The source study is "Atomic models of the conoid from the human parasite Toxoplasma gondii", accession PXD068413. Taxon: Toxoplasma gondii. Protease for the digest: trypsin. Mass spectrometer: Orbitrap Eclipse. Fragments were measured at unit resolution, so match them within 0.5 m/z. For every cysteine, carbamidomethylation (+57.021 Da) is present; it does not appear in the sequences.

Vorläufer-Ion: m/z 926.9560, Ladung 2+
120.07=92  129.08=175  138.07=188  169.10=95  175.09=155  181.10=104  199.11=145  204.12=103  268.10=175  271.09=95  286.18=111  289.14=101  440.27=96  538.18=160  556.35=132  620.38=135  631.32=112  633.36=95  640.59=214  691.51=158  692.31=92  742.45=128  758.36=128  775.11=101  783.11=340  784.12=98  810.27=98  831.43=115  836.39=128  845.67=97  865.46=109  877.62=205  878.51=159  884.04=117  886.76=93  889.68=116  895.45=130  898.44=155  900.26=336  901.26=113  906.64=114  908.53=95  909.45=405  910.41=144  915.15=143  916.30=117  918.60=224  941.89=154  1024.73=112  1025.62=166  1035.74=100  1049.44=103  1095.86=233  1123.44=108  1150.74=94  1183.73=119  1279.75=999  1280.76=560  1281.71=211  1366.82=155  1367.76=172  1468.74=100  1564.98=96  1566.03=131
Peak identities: {"y1": 175.09, "y6": 620.38, "y7": 691.51, "y9": 877.62, "y10": 1024.73, "y13": 1279.75, "y13(2+)": 640.59, "y14": 1366.82, "y16": 1564.98, "y16(2+)": 783.11, "b4": 289.14, "b9": 758.36, "b7-18": 556.35, "Imm-F": 120.07, "y7 13C": 692.31, "y13 13C": 1280.76}
Putative peptide: GGSSPTSPSAFSVATSVASR [firm]
Explained intensity: 35%
Backbone bonds with an ion: 9 of 19
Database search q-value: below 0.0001
Protein's organism: Toxoplasma gondii
Neutral mass: 1851.897 Da